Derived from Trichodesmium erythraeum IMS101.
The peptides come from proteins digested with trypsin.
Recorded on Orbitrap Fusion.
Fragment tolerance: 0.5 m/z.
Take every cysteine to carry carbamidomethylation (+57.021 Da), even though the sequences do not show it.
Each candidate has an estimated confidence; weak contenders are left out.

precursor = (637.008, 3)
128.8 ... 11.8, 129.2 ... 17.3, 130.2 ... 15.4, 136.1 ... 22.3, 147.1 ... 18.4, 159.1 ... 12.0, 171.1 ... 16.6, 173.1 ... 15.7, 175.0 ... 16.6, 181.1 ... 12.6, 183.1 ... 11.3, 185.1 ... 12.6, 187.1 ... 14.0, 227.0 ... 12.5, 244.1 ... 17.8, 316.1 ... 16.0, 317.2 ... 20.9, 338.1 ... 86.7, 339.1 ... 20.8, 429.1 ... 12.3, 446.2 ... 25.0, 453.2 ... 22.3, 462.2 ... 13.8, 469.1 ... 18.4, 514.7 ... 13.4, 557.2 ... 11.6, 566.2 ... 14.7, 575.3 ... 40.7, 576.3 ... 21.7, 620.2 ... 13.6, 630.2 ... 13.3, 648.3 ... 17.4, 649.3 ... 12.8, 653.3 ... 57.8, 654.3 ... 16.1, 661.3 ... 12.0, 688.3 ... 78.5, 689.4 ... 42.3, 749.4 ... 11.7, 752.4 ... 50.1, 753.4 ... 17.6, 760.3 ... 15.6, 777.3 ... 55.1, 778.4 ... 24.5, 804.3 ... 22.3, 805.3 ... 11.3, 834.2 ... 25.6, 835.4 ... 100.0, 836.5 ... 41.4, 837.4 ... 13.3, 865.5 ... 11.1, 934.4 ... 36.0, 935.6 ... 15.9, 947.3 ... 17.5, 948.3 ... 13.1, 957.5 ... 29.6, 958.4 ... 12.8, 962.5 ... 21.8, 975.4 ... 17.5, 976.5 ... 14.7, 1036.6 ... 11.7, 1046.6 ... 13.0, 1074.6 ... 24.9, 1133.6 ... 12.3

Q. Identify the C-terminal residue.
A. Lysine [K].

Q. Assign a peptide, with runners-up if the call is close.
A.
- KYLGWEPTVFLEEGLK, probability 0.99

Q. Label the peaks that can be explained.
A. 835.4: y7 | 688.3: y6 | 777.3: b6 | 689.4: y6 isotope | 836.5: y7 isotope | 575.3: y5 | 934.4: y8 | 957.5: b8-H2O | 446.2: y4 | 1074.6: b9 | 778.4: b6 isotope | 136.1: Y immonium | 317.2: y3 | 147.1: y1 | 975.4: b8 | 648.3: b5 | 935.6: y8 isotope | 760.3: b6-NH3 | 462.2: b4 | 958.4: b8-H2O isotope | 159.1: W immonium | 749.4: a6

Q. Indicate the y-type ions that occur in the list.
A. y1, y3, y4, y5, y6, y7 and y8.

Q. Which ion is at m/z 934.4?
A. m/z 934.4 represents y8, namely the last 8 residues (VFLEEGLK), charge 1+.

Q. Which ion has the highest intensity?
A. m/z 835.4 represents y7, namely the last 7 residues (FLEEGLK), charge 1+.